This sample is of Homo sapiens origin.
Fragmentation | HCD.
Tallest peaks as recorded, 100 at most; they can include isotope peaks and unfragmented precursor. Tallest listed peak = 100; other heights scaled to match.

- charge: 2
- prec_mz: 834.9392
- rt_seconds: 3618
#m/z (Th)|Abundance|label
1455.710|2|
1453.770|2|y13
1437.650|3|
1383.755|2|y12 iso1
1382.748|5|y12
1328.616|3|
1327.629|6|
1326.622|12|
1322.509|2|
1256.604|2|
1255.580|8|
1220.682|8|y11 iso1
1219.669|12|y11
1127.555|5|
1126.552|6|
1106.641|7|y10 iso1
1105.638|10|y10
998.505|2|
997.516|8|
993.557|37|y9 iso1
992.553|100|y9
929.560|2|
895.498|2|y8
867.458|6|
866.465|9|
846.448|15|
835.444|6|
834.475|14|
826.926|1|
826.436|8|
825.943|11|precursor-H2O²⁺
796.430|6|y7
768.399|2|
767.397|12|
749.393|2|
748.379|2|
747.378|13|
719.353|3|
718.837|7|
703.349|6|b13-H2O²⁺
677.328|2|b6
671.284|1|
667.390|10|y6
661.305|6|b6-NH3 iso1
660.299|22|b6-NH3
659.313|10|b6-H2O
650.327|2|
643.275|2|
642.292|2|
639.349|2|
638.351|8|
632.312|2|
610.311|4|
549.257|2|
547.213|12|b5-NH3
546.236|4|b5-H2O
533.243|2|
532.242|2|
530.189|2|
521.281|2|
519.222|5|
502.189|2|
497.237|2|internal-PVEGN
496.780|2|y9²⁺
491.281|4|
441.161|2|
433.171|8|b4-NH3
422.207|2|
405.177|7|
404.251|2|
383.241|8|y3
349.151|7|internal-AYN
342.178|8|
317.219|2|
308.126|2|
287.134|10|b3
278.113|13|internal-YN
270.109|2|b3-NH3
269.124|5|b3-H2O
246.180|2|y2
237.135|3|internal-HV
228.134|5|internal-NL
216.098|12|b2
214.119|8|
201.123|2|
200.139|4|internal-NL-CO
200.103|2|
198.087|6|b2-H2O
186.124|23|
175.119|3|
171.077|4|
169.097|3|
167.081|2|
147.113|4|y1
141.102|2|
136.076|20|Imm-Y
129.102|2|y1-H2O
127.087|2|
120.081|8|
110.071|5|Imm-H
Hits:
  QSAYNLPVEGNIHVK, 0.99
Elemental formula: C74H117N21O23
Calculated mass: 1667.8631 Da
Precursor error: +0.4 ppm
Intensity explained: 58%
Cleavages seen: 11 of 14
Source protein: Gastrin-releasing peptide receptor (GRPR, P30550)
Protein's organism: Homo sapiens
Observed mass: 1667.864 Da